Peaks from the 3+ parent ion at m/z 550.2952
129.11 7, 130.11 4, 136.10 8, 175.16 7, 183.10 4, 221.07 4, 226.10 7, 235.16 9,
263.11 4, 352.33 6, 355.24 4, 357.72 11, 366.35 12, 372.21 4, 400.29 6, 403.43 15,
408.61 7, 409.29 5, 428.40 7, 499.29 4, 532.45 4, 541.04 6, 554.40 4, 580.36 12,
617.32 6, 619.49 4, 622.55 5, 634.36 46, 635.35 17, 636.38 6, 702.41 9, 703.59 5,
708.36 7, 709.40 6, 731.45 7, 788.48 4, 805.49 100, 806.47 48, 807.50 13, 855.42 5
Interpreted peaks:
175.16  y1 +R
580.36  y4 +YLE
708.36  y5 +Q
805.49  y6 +P
403.43  y6++
263.11  b2 +YV
634.36  b5 +KEN
731.45  b6 +P
366.35  b6++
400.29  y3-NH3
788.48  y6-NH3
235.16  a2
136.10  imm(Y)
635.35  b5 isotope
806.47  y6 isotope
Call: YVKENPLPQYLER (confidence 99%)
Mods: none
Chemical formula: C76H117N19O22
Theoretical neutral mass: 1647.8621 Da
Precursor error: +1.0 ppm
Protein: Protein NATD1 (NATD1, Q8N6N6)
Organism: Homo sapiens
Observed mass: 1647.864 Da
Residues the ladder does not order: Y1-V2, K3-N5, Y10-E12

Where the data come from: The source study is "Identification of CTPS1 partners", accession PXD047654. The sample was taken from Homo sapiens. Conditions of this sample: strain: HEK293T; material: cells; extract: GFP-Trap immunoprecipitate, on-bead tryptic digest. Digest: trypsin. Acquisition details: instrument Orbitrap Fusion, fragmentation HCD. MS2 resolution: low (0.5 m/z tolerance).